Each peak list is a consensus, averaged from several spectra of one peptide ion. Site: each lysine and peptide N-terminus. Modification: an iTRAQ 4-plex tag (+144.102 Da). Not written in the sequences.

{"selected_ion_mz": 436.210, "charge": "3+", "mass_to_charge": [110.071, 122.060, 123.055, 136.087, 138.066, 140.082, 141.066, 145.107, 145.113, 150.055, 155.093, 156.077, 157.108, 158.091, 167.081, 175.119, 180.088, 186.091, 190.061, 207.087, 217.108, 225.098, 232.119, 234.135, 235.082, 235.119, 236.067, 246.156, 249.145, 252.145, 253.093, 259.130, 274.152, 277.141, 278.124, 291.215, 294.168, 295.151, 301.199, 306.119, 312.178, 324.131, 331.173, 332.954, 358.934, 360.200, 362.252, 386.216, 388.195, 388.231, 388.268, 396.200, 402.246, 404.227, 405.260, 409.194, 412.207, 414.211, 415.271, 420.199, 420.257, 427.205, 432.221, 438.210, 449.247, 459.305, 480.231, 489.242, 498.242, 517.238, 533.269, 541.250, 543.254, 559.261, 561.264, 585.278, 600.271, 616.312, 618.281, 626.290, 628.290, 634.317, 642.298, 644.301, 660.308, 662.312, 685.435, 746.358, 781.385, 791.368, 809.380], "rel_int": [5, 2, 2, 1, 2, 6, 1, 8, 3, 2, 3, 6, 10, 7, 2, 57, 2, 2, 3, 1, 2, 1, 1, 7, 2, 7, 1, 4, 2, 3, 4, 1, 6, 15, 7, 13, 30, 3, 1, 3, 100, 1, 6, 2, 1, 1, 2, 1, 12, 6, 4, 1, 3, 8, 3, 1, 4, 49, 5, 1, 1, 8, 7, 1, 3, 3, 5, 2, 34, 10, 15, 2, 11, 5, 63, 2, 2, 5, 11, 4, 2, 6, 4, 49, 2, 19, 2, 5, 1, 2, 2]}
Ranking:
* EGTETFADHR (firm)
Formula: C52[13C]3H83N16[15N]O20; Intensity explained: 73%; Residues whose order the peaks leave open: none
Peak annotations:
312.18	y2
561.26	b4
175.12	y1
414.21	b3-H2O
644.30	b5-H2O
498.24	y4
294.17	y2-H2O
662.31	b5
533.27	a4
543.25	b4-H2O
517.24	y9++
157.11	y1-H2O
427.21	y3
145.11	cleaved tag
404.23	a3
432.22	b3
158.09	y1-NH3
331.17	b2
274.15	b1
634.32	a5
110.07	imm. H
480.23	y4-H2O
746.36	y6
253.09	internal-DH
246.16	a1
295.15	y2-NH3
791.37	b6-H2O
809.38	b6
628.29	y5-NH3
324.13	internal-ADH
781.39	a6
409.19	y3-H2O
225.10	internal-DH-CO

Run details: Source species: Plasmodium falciparum. Precursors were fragmented using HCD.